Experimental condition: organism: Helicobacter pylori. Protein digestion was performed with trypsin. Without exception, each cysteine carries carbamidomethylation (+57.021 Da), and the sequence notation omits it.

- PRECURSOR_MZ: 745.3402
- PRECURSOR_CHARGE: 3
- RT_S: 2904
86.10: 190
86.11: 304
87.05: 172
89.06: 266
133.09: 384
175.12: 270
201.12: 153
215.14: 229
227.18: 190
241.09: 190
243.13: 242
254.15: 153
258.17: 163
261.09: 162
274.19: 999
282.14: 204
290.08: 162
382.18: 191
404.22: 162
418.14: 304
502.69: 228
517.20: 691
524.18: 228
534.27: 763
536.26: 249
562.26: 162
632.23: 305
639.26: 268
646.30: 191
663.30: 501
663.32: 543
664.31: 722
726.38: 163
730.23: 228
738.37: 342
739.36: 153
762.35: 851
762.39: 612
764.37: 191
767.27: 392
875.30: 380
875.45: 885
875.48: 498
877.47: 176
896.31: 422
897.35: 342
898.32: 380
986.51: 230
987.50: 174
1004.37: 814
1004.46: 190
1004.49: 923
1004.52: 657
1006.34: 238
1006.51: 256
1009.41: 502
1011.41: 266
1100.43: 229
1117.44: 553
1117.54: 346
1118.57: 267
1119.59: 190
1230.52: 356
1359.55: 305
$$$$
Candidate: [Carbamyl]-QDMVDDQELLELVEMEVR [0.85]
PTMs: carbamylation on the N-terminus
Molecular formula: C92H152N24O36S2
Share of listed intensity explained: 39%
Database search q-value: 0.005
Protein: Elongation factor Tu (tuf, P56003)
Measured neutral mass: 2232.999 Da
Peak identities: y2 (274.19); b8 (1004.37); y4 (534.27); b4 (517.20); y8 (1004.52); y6 (762.39); b9 (1117.44); y5 (663.32); y7 (875.48); b10 (1230.52); b5 (632.23); b3 (418.14); y1 (175.12); y8-H2O (986.51); b9-NH3 (1100.43); b6-NH3 (730.23); y5-NH3 (646.30); Imm-L/I (86.10); y8-NH3 (987.50); precursor-H2O+++ (739.36)